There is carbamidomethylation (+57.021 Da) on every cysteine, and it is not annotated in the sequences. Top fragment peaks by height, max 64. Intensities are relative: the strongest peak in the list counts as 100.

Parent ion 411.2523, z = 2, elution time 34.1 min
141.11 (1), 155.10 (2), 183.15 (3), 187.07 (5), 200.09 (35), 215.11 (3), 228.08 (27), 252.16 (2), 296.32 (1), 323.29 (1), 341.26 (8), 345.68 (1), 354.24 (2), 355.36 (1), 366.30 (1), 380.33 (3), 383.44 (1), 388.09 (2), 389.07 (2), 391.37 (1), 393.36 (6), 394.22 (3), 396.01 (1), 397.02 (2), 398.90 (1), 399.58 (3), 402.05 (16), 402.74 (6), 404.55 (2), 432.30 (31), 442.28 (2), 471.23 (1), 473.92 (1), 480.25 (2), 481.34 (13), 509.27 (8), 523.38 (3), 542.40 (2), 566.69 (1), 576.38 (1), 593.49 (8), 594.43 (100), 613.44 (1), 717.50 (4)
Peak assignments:
- y1, 155.10
- a2, 200.09
- b2, 228.08
- y2, 252.16
- b3, 341.26
- y6^2, 354.24
- y3, 380.33
- parent-18^2, 402.05
- b4, 442.28
- y4, 481.34
- y5, 594.43
Call: NILTQPK[+8.0142] - confident
PTMs: a heavy SILAC label on K7
Chemical formula: C30[13C]6H64N8[15N]2O11
Monoisotopic mass: 820.4898 Da
Precursor mass error: +0.3 ppm
Matched intensity: 65%
Bonds covered: 6 of 6
Organism: Staphylococcus aureus

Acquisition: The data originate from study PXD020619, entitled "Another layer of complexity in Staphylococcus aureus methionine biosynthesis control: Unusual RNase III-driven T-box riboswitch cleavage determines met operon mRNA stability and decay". Species: Staphylococcus aureus subsp. aureus str. Newman. Proteins were digested with trypsin. Fragment ions were generated by CID. Low-resolution MS/MS; allow 0.5 m/z on fragment masses.